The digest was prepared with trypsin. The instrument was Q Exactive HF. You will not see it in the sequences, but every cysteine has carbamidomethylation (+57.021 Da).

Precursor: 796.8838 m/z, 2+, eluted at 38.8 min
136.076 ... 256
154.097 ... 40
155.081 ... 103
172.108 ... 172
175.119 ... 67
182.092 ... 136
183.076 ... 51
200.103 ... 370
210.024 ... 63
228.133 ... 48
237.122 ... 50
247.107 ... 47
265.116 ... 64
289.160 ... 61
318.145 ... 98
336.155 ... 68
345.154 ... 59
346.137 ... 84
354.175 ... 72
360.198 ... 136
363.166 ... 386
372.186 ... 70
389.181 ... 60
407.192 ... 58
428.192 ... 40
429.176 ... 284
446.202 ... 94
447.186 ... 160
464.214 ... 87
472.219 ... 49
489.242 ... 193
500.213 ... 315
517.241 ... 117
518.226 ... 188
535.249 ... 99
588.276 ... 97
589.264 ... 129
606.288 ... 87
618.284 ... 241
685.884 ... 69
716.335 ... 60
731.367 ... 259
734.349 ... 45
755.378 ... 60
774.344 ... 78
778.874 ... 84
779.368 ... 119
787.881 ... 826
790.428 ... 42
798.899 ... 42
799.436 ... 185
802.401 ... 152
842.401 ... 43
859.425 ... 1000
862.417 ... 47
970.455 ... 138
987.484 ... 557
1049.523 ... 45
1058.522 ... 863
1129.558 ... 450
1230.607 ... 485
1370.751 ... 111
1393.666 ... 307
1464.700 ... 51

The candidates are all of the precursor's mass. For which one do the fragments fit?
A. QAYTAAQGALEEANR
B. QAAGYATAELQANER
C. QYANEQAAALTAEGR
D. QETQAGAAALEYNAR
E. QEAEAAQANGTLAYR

Option: A; peptide: QAYTAAQGALEEANR. A count of matched b and y ions gives 20 for A, 7 for B, 4 for C, 3 for D and 2 for E.

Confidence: confident, 99%
Fragment annotation:
136.076 → Imm-Y
172.108 → a2
175.119 → y1
182.092 → b2-H2O
183.076 → b2-NH3
200.103 → b2
237.122 → int YT-CO
247.107 → int YT-H2O
265.116 → int YT
289.160 → y2
318.145 → int AYT-H2O
336.155 → int AYT
345.154 → b3-H2O
346.137 → b3-NH3
360.198 → y3
363.166 → b3
372.186 → int TAAQ
407.192 → int AYTA
446.202 → b4-H2O
447.186 → b4-NH3
464.214 → b4
472.219 → y4-NH3
489.242 → y4
517.241 → b5-H2O
518.226 → b5-NH3
535.249 → b5
588.276 → b6-H2O
589.264 → b6-NH3
606.288 → b6
618.284 → y5
716.335 → b7-H2O
731.367 → y6
734.349 → b7
774.344 → b8-NH3
787.881 → precursor-H2O^2+
802.401 → y7
842.401 → y8-NH3
859.425 → y8
970.455 → y9-NH3
987.484 → y9
1058.522 → y10
1129.558 → y11
1230.607 → y12
1393.666 → y13
1464.700 → y14